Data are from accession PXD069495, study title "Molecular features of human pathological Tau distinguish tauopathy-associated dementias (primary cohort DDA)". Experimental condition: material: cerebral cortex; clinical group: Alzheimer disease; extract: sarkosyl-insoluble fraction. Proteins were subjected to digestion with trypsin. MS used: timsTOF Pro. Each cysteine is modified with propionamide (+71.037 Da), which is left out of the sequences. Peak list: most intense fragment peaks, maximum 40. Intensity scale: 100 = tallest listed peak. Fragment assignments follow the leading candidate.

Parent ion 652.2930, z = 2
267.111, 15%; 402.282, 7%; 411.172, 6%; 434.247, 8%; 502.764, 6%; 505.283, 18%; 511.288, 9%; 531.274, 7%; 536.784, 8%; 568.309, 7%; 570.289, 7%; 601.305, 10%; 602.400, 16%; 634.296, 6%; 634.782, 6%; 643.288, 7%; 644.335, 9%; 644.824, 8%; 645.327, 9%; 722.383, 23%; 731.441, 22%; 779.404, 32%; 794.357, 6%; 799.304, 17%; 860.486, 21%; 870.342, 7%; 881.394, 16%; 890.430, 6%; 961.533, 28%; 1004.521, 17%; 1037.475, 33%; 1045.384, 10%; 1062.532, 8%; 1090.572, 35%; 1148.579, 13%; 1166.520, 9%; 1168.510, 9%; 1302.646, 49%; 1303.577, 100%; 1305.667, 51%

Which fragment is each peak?
y3 at 434.247, y4 at 505.283, y6 at 794.357, y7 at 881.394, y9 at 1037.475, y10 at 1166.520, b2 at 267.111, b7 at 799.304, b8 at 870.342, precursor-H2O++ at 643.288, precursor at 1303.577

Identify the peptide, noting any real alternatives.
HEGVSCDACLK
Conf.: near certain

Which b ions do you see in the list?
b2, b7 and b8.

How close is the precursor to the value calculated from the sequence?
Theoretical m/z = 652.2921, thus error = +1.4 ppm.